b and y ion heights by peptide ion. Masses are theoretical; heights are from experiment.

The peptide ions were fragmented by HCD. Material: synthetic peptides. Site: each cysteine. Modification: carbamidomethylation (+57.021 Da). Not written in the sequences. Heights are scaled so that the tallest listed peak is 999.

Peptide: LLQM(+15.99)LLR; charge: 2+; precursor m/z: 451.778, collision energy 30
add_peak(789.465, 250) [y6]  add_peak(676.381, 999) [y5]  add_peak(548.323, 380) [y4]  add_peak(502.269, 40) [b4]  add_peak(401.287, 220) [y3]
add_peak(395.236, 160) [y6 2+]  add_peak(355.234, 50) [b3]  add_peak(338.694, 120) [y5 2+]  add_peak(288.203, 200) [y2]  add_peak(227.175, 270) [b2]
add_peak(175.119, 380) [y1]

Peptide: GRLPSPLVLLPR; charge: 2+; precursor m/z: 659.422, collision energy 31
add_peak(1143.725, 30) [b11]  add_peak(1104.714, 430) [y10]  add_peak(1046.672, 390) [b10]  add_peak(991.630, 999) [y9]  add_peak(933.588, 270) [b9]
add_peak(894.577, 90) [y8]  add_peak(820.504, 210) [b8]  add_peak(807.545, 260) [y7]  add_peak(721.436, 100) [b7]  add_peak(597.408, 90) [y5]
add_peak(552.861, 90) [y10 2+]  add_peak(511.299, 40) [b5]  add_peak(498.340, 80) [y4]  add_peak(496.319, 130) [y9 2+]  add_peak(467.298, 140) [b9 2+]
add_peak(410.756, 190) [b8 2+]  add_peak(404.276, 160) [y7 2+]  add_peak(385.256, 80) [y3]  add_peak(327.214, 240) [b3]  add_peak(272.172, 240) [y2]
add_peak(214.130, 390) [b2]  add_peak(175.119, 140) [y1]

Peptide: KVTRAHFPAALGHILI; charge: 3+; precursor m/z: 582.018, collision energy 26
add_peak(1249.716, 11) [b12]  add_peak(904.561, 266) [y9]  add_peak(840.484, 372) [b7]  add_peak(808.475, 117) [y15 2+]  add_peak(807.509, 96) [y8]
add_peak(806.975, 53) [b15 2+]  add_peak(758.941, 85) [y14 2+]  add_peak(750.433, 383) [b14 2+]  add_peak(693.891, 999) [b13 2+]  add_peak(693.415, 128) [b6]
add_peak(665.434, 43) [y6]  add_peak(625.362, 298) [b12 2+]  add_peak(596.851, 53) [b11 2+]  add_peak(556.357, 11) [b5]  add_peak(552.350, 32) [y5]
add_peak(540.309, 74) [b10 2+]  add_peak(526.319, 64) [y10 2+]  add_peak(504.791, 96) [b9 2+]  add_peak(469.272, 74) [b8 2+]  add_peak(452.784, 457) [y9 2+]
add_peak(420.746, 765) [b7 2+]  add_peak(358.270, 21) [y3]  add_peak(347.211, 85) [b6 2+]  add_peak(333.221, 11) [y6 2+]  add_peak(245.186, 330) [y2]
add_peak(132.102, 43) [y1]

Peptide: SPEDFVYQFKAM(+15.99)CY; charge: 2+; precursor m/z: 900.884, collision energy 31
add_peak(1616.676, 20) [y12]  add_peak(1487.633, 70) [y11]  add_peak(1459.656, 40) [b12]  add_peak(1372.606, 90) [y10]  add_peak(1312.621, 60) [b11]
add_peak(1225.538, 230) [y9]  add_peak(1126.470, 689) [y8]  add_peak(1113.489, 50) [b9]  add_peak(966.420, 60) [b8]  add_peak(963.406, 250) [y7]
add_peak(857.368, 30) [y13 2+]  add_peak(838.362, 100) [b7]  add_peak(835.348, 569) [y6]  add_peak(730.332, 20) [b12 2+]  add_peak(688.279, 500) [y5]
add_peak(675.298, 440) [b6]  add_peak(656.814, 20) [b11 2+]  add_peak(576.230, 749) [b5]  add_peak(560.184, 60) [y4]  add_peak(489.147, 80) [y3]
add_peak(429.162, 999) [b4]  add_peak(314.135, 380) [b3]  add_peak(185.092, 420) [b2]  add_peak(182.081, 30) [y1]

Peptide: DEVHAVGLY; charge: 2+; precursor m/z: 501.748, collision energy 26
add_peak(821.415, 759) [b8]  add_peak(758.420, 60) [y7]  add_peak(708.331, 669) [b7]  add_peak(659.351, 30) [y6]  add_peak(651.310, 240) [b6]
add_peak(552.241, 160) [b5]  add_peak(481.204, 80) [b4]  add_peak(411.211, 10) [b8 2+]  add_peak(354.669, 10) [b7 2+]  add_peak(352.187, 30) [y3]
add_peak(295.165, 80) [y2]  add_peak(245.077, 50) [b2]  add_peak(182.081, 999) [y1]